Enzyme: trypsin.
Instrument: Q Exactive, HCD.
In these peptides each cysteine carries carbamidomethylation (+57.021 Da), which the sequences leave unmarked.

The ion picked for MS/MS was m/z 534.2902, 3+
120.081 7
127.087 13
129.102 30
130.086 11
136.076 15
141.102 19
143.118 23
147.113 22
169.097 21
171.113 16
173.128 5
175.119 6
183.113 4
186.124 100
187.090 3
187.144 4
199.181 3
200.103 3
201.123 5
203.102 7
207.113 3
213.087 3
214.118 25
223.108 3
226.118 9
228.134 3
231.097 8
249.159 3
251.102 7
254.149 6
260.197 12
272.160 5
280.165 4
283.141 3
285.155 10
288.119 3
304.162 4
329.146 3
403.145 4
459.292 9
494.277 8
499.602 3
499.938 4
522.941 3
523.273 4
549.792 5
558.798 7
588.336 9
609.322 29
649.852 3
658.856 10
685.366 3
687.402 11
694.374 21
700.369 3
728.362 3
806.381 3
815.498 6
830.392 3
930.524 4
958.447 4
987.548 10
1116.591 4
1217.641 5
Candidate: NVAVTEGDKVEAQLK
Estimated confidence: 0.75
Also possible: NVAVTEGDKVEAQIK, 0.25
Leucine and isoleucine cannot be told apart here.
Precursor neutral mass: 1599.849 Da
Ions assigned under the best match: 186.124 [a_2]; 129.102 [y_1-H2O]; 609.322 [y_11++]; 214.118 [b_2]; 143.118 [internal-VA-CO]; 147.113 [y_1]; 694.374 [y_13++]; 171.113 [internal-VA]; 260.197 [y_2]; 130.086 [y_1-NH3]; 687.402 [y_6]; 987.548 [y_9]; 658.856 [y_12++]; 285.155 [b_3]; 459.292 [y_4]; 588.336 [y_5]; 494.277 [y_9++]; 231.097 [internal-TE]; 203.102 [internal-TE-CO]; 558.798 [y_10++]; 254.149 [internal-AVT-H2O]; 815.498 [y_7]; 272.160 [internal-AVT]; 549.792 [y_10-H2O++]; 1217.641 [y_11]; 173.128 [internal-VT-CO]; 201.123 [internal-VT]; 183.113 [internal-VT-H2O]; 403.145 [internal-TEGD]; 1116.591 [y_10]; 930.524 [y_8]; 200.103 [internal-AQ]; 329.146 [internal-EAQ]; 649.852 [y_12-H2O++]; 288.119 [internal-TEG]; 213.087 [internal-TE-H2O]; 685.366 [y_13-H2O++]